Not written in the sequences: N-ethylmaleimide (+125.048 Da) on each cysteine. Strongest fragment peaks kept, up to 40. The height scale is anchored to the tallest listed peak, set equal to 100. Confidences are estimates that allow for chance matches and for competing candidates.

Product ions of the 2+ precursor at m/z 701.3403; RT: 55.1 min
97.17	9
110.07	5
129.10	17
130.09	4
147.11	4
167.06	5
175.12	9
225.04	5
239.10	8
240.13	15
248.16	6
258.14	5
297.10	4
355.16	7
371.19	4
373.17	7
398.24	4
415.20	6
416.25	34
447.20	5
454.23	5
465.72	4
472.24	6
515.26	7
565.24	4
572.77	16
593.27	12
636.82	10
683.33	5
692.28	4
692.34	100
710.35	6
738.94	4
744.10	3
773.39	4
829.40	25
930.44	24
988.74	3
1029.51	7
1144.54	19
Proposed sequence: EKDVTHVEW[Dioxidation]AR
Confidence: fairly high
Not ruled out: none
Mods: dioxidation on W9
Error: -1.7 ppm
From protein: Adenylyl cyclase-associated protein (capt, Q9VPX6)
Protein positions: 492-502
Organism: Drosophila melanogaster
Precursor neutral mass: 1400.666 Da
What each peak is:
692.34 → y5
829.40 → y6
930.44 → y7
1144.54 → y9
572.77 → y9^2
240.13 → b2-H2O
593.27 → y4
636.82 → y10^2
175.12 → y1
373.17 → b3
1029.51 → y8
515.26 → y8^2
355.16 → b3-H2O
472.24 → b4
710.35 → b6
415.20 → y6^2
258.14 → b2
110.07 → H immonium
454.23 → b4-H2O
447.20 → y3-NH3
465.72 → y7^2

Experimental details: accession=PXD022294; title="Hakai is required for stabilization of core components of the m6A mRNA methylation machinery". Sampled organism(s): Drosophila melanogaster. Recorded for this sample: strain: S2R+; material: cells; genotype: control knockdown (lacZ dsRNA). The proteins were cleaved with trypsin. The measurements used Q Exactive Plus as the mass spectrometer and HCD for fragmentation.